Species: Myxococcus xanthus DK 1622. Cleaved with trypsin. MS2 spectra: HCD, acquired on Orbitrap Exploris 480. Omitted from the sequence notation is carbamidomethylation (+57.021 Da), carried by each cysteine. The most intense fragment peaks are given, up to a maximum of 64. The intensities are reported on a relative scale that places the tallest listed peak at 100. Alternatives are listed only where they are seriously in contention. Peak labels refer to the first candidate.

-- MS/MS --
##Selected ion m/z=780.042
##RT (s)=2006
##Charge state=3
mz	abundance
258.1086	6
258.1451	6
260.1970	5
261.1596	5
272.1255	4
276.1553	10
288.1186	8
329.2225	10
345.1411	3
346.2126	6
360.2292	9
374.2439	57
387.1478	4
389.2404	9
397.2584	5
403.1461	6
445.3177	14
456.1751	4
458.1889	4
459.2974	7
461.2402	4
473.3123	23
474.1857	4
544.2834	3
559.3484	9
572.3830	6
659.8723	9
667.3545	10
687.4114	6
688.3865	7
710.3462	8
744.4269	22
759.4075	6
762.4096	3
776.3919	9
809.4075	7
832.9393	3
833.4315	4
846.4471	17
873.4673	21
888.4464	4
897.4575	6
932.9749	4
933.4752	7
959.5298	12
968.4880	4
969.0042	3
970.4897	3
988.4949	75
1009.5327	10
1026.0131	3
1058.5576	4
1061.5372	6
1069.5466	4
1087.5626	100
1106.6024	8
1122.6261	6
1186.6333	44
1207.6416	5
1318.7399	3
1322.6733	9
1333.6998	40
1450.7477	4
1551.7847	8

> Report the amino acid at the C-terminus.
Lysine (K).

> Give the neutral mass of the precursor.
2337.104 Da, found by subtracting 1.00728 from the m/z and multiplying the difference by 3.

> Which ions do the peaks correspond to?
- 260.1970: y2+
- 288.1186: b3+
- 397.2584: y3+
- 403.1461: b4+
- 456.1751: b5-H2O+
- 474.1857: b5+
- 688.3865: y5+
- 759.4075: y6+
- 776.3919: y13++
- 832.9393: y14++
- 846.4471: y7+
- 888.4464: y15-H2O++
- 897.4575: y15++
- 932.9749: y16++
- 933.4752: y16++ iso1
- 959.5298: y8+
- 968.4880: y17++
- 1026.0131: y18++
- 1061.5372: y19++
- 1106.6024: y9+
- 1207.6416: y10+
- 1322.6733: y11+
- 1450.7477: y12+
- 1551.7847: y13+

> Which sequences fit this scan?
{"SEADAAEITQDTFLSAYQHLK": 0.99}
Probable second peptide in the scan: LLFVVDEGQGLIEK (2+, m/z 780.44): y2+ 276.1553, b3+ 374.2439, y3+ 389.2404, b4+ 473.3123, y5+ 559.3484, b5+ 572.3830, b6+ 687.4114, y7+ 744.4269, b8+ 873.4673, y9+ 988.4949, b10+ 1058.5576, y10+ 1087.5626, y11+ 1186.6333, y12+ 1333.6998